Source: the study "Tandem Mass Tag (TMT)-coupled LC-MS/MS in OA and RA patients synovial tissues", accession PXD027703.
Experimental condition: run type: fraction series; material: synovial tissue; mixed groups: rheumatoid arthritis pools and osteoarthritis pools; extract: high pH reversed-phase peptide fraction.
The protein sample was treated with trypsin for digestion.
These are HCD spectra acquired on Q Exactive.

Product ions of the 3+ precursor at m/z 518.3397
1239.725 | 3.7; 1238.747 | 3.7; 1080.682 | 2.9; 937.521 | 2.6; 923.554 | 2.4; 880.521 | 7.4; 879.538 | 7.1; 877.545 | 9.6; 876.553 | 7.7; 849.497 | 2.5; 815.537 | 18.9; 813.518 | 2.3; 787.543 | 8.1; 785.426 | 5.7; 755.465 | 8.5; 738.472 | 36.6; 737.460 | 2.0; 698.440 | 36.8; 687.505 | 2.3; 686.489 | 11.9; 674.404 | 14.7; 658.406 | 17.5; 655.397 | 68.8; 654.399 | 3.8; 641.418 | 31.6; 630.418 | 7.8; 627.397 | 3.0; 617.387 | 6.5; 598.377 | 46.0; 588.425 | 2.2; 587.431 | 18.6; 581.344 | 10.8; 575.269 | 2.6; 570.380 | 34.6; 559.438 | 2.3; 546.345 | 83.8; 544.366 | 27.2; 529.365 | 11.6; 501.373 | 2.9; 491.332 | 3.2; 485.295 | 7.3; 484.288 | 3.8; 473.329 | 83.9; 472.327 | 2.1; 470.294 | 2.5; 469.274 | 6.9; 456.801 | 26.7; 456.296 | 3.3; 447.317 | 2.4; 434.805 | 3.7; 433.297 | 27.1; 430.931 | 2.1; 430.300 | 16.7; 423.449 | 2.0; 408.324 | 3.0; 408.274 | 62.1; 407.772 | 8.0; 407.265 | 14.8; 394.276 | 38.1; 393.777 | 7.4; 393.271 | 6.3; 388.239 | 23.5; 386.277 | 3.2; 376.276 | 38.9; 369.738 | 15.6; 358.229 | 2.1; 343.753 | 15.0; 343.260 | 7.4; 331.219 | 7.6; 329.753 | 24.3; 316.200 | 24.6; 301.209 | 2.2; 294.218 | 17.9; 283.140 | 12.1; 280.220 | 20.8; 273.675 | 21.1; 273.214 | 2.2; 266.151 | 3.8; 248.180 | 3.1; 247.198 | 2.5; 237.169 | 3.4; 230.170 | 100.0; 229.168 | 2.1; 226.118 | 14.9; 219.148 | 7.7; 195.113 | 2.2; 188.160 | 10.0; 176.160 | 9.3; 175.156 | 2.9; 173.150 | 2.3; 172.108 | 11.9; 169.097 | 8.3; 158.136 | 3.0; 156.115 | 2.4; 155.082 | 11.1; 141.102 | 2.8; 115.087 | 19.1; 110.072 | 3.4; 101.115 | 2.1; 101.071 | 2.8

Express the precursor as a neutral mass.
1551.997 Da, where the mass equals 3 times (m/z − 1.00728).

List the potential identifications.
(+229.16)-K(+229.16)VEPPAPK(+229.16) (99%)

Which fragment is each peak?
m/z 230.170: whole tag
m/z 473.329: y2
m/z 408.274: b3^2+
m/z 376.276: y1
m/z 738.472: y5
m/z 641.418: y4
m/z 544.366: y3
m/z 456.801: b4^2+
m/z 815.537: b3
m/z 587.431: b1
m/z 294.218: b1^2+
m/z 369.738: y5^2+
m/z 343.753: b2^2+
m/z 787.543: a3
m/z 266.151: internal PPA
m/z 237.169: y2^2+
m/z 1080.682: b6
m/z 849.497: y6-H2O
m/z 559.438: a1

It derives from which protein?
Titin (TTN, Q8WZ42), residues 10235 to 10242.

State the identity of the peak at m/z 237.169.
The ion y2^2+ gives the peak at m/z 237.169; it corresponds to the last 2 residues (PK), charge 2+.

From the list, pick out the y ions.
y1, y2, y3, y4 and y5.